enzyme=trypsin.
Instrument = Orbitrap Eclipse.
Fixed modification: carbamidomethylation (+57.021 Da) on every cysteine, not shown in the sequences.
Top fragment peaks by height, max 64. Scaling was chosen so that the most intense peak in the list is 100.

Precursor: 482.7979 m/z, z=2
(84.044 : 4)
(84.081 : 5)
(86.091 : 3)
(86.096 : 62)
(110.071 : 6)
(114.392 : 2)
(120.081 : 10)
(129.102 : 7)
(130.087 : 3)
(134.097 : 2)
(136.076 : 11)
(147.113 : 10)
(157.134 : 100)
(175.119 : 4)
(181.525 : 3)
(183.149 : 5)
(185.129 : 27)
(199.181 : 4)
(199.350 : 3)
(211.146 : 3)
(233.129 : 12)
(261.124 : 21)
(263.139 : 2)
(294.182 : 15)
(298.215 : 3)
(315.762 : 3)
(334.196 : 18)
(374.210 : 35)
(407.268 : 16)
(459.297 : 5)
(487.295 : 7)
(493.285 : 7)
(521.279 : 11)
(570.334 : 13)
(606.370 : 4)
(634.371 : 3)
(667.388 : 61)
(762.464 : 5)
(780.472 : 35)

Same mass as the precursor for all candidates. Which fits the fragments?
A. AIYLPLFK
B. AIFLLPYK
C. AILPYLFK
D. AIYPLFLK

AILPYLFK, labeled C. Matching the b and y ions to the spectrum gives 5 for A, 3 for B, 9 for C and 4 for D.

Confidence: high
Fragment annotation:
immonium K-NH3 84.081
immonium L/I 86.096
immonium F 120.081
y1-H2O 129.102
y1-NH3 130.087
immonium Y 136.076
y1 147.113
a2 157.134
int LP-CO 183.149
b2 185.129
int LP 211.146
int PY-CO 233.129
int PY 261.124
y2 294.182
b3 298.215
y5^2 334.196
int LPY 374.210
y3 407.268
int ILPY 487.295
int PYLF 521.279
y4 570.334
y5 667.388
y6 780.472